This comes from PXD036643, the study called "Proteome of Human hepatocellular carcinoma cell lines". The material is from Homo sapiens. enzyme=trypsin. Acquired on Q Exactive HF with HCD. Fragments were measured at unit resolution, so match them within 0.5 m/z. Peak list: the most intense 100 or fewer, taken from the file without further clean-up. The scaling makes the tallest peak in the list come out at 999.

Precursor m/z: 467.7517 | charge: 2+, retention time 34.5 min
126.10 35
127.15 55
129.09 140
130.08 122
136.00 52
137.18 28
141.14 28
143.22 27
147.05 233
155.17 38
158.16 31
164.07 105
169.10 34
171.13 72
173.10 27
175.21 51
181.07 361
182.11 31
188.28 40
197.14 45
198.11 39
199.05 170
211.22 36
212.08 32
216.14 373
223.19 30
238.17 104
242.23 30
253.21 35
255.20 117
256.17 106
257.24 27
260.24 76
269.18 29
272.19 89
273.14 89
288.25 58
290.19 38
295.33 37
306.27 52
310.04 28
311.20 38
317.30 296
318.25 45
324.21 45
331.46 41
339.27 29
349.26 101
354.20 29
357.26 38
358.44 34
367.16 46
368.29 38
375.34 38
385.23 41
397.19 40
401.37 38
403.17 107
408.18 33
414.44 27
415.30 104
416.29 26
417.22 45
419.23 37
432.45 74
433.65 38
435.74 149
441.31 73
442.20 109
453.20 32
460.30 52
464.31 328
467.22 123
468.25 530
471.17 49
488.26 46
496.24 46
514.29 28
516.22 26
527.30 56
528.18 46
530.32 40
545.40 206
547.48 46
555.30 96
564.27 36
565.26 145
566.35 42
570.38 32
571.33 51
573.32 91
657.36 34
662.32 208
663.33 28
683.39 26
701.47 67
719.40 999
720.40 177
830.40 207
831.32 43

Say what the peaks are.
y7+ 719.40
b2+ 216.14
y4+ 464.31
y3+ 317.30
y1+ 147.05
y6+ 662.32
y8-NH3+ 830.40
y7+ isotope 720.40
b2-NH3+ 199.05
y5+ 565.26
y1-H2O+ 129.09
b3-H2O+ 255.20
y2+ 260.24
b5+ 471.17
y8-NH3+ isotope 831.32
y5+ isotope 566.35
b7-H2O+ 657.36
b5-H2O+ 453.20
y6+ isotope 663.33

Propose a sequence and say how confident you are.
SQGPTFGIK, very strong, 99%